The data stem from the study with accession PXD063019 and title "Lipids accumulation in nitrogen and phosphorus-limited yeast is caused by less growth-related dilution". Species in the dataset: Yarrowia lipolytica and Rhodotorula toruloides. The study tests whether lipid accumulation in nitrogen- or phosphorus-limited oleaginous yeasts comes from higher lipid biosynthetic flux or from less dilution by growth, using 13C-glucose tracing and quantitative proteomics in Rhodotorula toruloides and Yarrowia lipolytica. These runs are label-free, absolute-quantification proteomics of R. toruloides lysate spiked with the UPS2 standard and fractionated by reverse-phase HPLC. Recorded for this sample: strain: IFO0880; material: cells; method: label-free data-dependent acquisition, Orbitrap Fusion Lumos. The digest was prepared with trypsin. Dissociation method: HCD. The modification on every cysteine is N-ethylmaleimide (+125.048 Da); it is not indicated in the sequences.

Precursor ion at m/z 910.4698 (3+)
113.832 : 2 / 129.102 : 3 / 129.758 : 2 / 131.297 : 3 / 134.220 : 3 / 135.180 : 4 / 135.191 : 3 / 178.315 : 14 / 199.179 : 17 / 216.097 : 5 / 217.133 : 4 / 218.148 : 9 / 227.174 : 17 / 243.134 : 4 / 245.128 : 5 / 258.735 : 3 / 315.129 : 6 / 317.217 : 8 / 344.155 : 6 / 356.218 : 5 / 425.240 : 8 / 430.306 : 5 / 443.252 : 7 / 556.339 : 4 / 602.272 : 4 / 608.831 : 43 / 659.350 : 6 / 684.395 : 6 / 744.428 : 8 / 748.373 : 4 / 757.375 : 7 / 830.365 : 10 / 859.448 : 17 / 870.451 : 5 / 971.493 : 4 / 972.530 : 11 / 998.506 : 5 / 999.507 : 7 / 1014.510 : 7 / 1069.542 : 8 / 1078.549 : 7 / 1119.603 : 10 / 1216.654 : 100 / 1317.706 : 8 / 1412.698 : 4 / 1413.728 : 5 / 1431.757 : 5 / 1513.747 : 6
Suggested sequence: LLESLQGEQATQNTPFLDENALVAK
Probability: 99%
Monoisotopic mass: 2728.3919 Da
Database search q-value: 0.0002
Observed mass: 2728.388 Da
Ions assigned:
218.148  y2
317.217  y3
430.306  y4
744.428  y7
859.448  y8
972.530  y9
1119.603  y10
1216.654  y11
608.831  y11^2
1317.706  y12
659.350  y12^2
1431.757  y13
227.174  b2
356.218  b3
443.252  b4
556.339  b5
684.395  b6
870.451  b8
998.506  b9
1069.542  b10
1412.698  b13
1513.747  b14
129.102  y1-18
1413.728  y13-18
1014.510  y19-18^2
1078.549  y20-18^2
425.240  b4-18
199.179  a2
216.097  internal NT
217.133  internal PF-28
243.134  internal LE
245.128  internal PF
315.129  internal QGE
344.155  internal TQN